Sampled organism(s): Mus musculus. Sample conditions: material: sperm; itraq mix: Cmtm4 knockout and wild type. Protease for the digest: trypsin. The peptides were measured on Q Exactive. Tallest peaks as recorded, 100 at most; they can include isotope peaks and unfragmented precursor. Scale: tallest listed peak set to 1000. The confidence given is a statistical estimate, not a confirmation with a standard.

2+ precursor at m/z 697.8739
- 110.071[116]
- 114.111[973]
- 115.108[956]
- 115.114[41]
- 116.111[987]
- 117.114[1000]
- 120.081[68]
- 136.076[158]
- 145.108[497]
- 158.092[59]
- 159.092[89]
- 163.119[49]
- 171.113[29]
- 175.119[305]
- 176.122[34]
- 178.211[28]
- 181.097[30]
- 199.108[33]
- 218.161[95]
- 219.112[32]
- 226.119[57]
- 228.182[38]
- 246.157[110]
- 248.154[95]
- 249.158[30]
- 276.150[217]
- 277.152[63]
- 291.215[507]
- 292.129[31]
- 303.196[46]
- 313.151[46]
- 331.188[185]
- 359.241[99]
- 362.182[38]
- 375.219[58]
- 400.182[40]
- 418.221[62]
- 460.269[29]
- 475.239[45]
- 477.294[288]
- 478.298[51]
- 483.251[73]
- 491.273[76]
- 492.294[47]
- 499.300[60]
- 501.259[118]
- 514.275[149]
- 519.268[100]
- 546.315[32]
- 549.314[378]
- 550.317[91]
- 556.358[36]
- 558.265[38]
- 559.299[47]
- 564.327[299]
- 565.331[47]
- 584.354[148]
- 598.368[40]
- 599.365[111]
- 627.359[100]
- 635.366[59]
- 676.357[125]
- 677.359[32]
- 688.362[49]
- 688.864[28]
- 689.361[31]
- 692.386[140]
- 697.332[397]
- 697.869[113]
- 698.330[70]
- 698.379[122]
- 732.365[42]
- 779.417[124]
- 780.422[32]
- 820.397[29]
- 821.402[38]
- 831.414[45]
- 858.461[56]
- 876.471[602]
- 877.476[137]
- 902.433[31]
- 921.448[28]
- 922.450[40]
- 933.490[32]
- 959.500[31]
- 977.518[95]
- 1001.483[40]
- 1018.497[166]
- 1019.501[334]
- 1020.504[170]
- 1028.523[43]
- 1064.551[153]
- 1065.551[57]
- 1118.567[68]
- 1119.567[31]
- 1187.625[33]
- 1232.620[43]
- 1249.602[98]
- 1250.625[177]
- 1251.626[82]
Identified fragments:
m/z 291.215: y1
m/z 477.294: y2
m/z 564.327: y3
m/z 635.366: y4
m/z 692.386: y5
m/z 779.417: y6
m/z 876.471: y7
m/z 977.518: y8
m/z 1064.551: y9
m/z 331.188: b1
m/z 418.221: b2
m/z 519.268: b3
m/z 831.414: b7
m/z 460.269: y2-NH3
m/z 546.315: y3-H2O
m/z 858.461: y7-H2O
m/z 959.500: y8-H2O
m/z 501.259: b3-H2O
m/z 303.196: a1
m/z 491.273: a3
m/z 697.869: prec++
m/z 313.151: internal PSGA
m/z 400.182: internal PSGAS
m/z 159.092: imm(W)
m/z 145.108: whole tag
m/z 114.111: reporter ion
m/z 115.108: reporter ion
m/z 115.114: reporter ion
m/z 116.111: reporter ion
m/z 117.114: reporter ion
m/z 478.298: y2 M+1
m/z 565.331: y3 M+1
m/z 780.422: y6 M+1
m/z 877.476: y7 M+1
m/z 1065.551: y9 M+1
First choice: [iTRAQ4plex]-WSTPSGASWK[iTRAQ4plex] (confidence 90%)
Modifications: an iTRAQ 4-plex tag on the N-terminus and an iTRAQ 4-plex tag on K10
Monoisotopic mass: 1393.7234 Da
Precursor mass error: +7.1 ppm
Backbone bonds with an ion: 9 of 9
Protein: Peroxisomal bifunctional enzyme (Ehhadh, Q9DBM2)
Protein positions: 279-288
Residues whose order the peaks leave open: none